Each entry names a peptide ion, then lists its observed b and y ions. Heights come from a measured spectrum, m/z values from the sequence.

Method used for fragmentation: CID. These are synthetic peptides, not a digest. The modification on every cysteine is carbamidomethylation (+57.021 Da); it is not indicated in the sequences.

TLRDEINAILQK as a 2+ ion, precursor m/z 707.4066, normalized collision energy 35
1026.558:100 <b9>
1139.642:84 <b10>
913.474:46 <b8>
1267.700:36 <b11>
388.255:24 <y3>
615.310:14 <b5>
842.437:14 <b7>
457.241:13 <b8²⁺>
728.394:10 <b6>
799.504:9 <y7>
486.267:9 <b4>
686.420:8 <y6>
275.171:8 <y2>
501.340:7 <y4>
513.783:7 <b9²⁺>
928.546:7 <y8>
1043.573:7 <y9>
572.377:6 <y5>
371.240:5 <b3>
570.325:2 <b10²⁺>
600.341:2 <y10²⁺>
634.354:2 <b11²⁺>
656.883:2 <y11²⁺>
421.722:1 <b7²⁺>
400.255:1 <y7²⁺>
364.701:1 <b6²⁺>
1199.674:1 <y10>
215.139:1 <b2>

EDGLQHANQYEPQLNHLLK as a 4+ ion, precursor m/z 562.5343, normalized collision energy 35
691.802:100 <b12²⁺>
691.875:100 <y11²⁺>
578.755:76 <b10²⁺>
481.793:53 <y8²⁺>
701.008:40 <b18³⁺>
649.346:33 <y16³⁺>
663.313:27 <b17³⁺>
962.578:23 <y8>
546.314:19 <y9²⁺>
497.223:15 <b9²⁺>
625.619:14 <b16³⁺>
737.467:13 <y6>
627.846:12 <y10²⁺>
245.077:11 <b2>
302.098:10 <b3>
510.340:10 <y4>
643.276:10 <b11²⁺>
624.383:9 <y5>
852.944:8 <y14²⁺>
543.241:8 <b5>
751.337:8 <b7>
415.182:8 <b4>
706.696:8 <y18³⁺>
499.600:7 <y12³⁺>
680.300:6 <b6>
916.974:5 <y15²⁺>
994.466:4 <b17²⁺>
433.194:4 <b8²⁺>
433.266:4 <y7²⁺>
369.237:4 <y6²⁺>
812.374:4 <b14²⁺>
340.654:3 <b6²⁺>
260.197:3 <y2>
373.281:3 <y3>
461.586:3 <y11³⁺>
784.415:3 <y13²⁺>
755.831:3 <b13²⁺>
865.380:3 <b8>
865.525:3 <y7>
993.438:3 <b9>
246.494:3 <y6³⁺>
973.516:2 <y16²⁺>
1091.621:2 <y9>
418.900:2 <y10³⁺>
1002.026:2 <y17²⁺>
187.144:1 <y3²⁺>
523.279:1 <y13³⁺>
312.695:1 <y5²⁺>
289.180:1 <y7³⁺>
1285.544:1 <b11>
937.924:1 <b16²⁺>
364.545:1 <y9³⁺>
1156.502:1 <b10>
255.674:1 <y4²⁺>
1254.684:1 <y10>
1059.540:1 <y18²⁺>
1051.009:1 <b18²⁺>
1496.786:1 <y12>

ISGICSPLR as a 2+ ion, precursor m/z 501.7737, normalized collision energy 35
632.318:100 <y5>
802.424:62 <y7>
472.288:27 <y4>
889.456:24 <y8>
445.232:23 <y8²⁺>
371.229:17 <b4>
201.123:15 <b2>
258.145:11 <b3>
385.256:10 <y3>
401.716:10 <y7²⁺>
745.403:6 <y6>
531.260:6 <b5>
316.663:5 <y5²⁺>
373.205:3 <y6²⁺>
828.428:2 <b8>
175.119:2 <y1>
618.292:1 <b6>
288.203:1 <y2>
715.344:1 <b7>
236.648:1 <y4²⁺>

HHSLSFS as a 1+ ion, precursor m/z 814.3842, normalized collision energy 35
709.342:100 <b6>
677.325:86 <y6>
275.125:72 <b2>
562.273:26 <b5>
475.241:13 <b4>
362.157:10 <b3>
540.266:5 <y5>
453.234:2 <y4>
340.150:1 <y3>
253.118:1 <y2>

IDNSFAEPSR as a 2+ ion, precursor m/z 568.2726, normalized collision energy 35
559.283:100 <y5>
359.204:52 <y3>
488.246:28 <y4>
706.352:26 <y6>
907.427:15 <y8>
777.341:12 <b7>
793.384:10 <y7>
430.193:8 <b4>
648.299:8 <b6>
577.262:6 <b5>
454.217:5 <y8²⁺>
229.118:5 <b2>
1022.454:4 <y9>
343.161:3 <b3>
175.119:1 <y1>
961.426:1 <b9>
511.731:1 <y9²⁺>
262.151:1 <y2>
874.394:1 <b8>
397.196:1 <y7²⁺>
353.680:1 <y6²⁺>
280.145:1 <y5²⁺>

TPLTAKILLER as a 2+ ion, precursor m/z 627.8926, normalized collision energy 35
943.594:100 <y8>
643.414:95 <y5>
577.369:88 <y10²⁺>
771.509:85 <y6>
842.546:81 <y7>
528.842:77 <y9²⁺>
530.330:54 <y4>
612.372:40 <b6>
417.246:30 <y3>
1056.678:28 <y9>
1080.666:25 <b10>
413.239:20 <b4>
312.192:20 <b3>
472.300:20 <y8²⁺>
725.456:19 <b7>
386.258:18 <y6²⁺>
484.277:17 <b5>
951.624:14 <b9>
838.540:13 <b8>
304.162:10 <y2>
476.315:8 <b9²⁺>
199.108:6 <b2>
322.211:3 <y5²⁺>
175.119:1 <y1>
1153.730:1 <y10>
363.231:1 <b7²⁺>

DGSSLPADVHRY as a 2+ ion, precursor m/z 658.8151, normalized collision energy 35
857.426:100 <y7>
601.302:20 <y11²⁺>
429.217:13 <y7²⁺>
574.310:9 <y4>
475.241:8 <y3>
460.204:7 <b5>
568.278:7 <b11²⁺>
338.182:5 <y2>
689.337:5 <y5>
485.759:5 <y8²⁺>
529.275:4 <y9²⁺>
760.374:4 <y6>
970.510:3 <y8>
979.448:3 <b10>
572.791:3 <y10²⁺>
743.321:1 <b8>
1057.542:1 <y9>
347.120:1 <b4>
260.088:1 <b3>
842.389:1 <b9>
628.294:1 <b7>
557.257:1 <b6>
1135.549:1 <b11>
1144.575:1 <y10>
490.228:1 <b10²⁺>
182.081:1 <y1>